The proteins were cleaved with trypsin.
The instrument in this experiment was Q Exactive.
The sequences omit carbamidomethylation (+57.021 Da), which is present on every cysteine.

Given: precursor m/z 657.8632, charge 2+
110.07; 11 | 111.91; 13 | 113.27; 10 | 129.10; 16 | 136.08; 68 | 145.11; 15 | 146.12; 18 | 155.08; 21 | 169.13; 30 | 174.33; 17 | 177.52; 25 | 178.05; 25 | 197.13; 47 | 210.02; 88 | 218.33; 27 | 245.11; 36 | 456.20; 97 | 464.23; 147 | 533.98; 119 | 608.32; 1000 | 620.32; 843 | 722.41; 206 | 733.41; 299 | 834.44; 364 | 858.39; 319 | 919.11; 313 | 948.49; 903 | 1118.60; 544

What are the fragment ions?
608.32 (y12++), 948.49 (y9+), 620.32 (y6+), 1118.60 (y11+), 834.44 (y8+), 733.41 (y7+), 464.23 (y4+), 197.13 (b2+), 169.13 (a2+), 155.08 (PG internal)

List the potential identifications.
1) VPGLNTLGVSMAR	0.99

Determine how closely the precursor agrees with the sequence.
Error -0.5 ppm vs. calculated m/z 657.8636.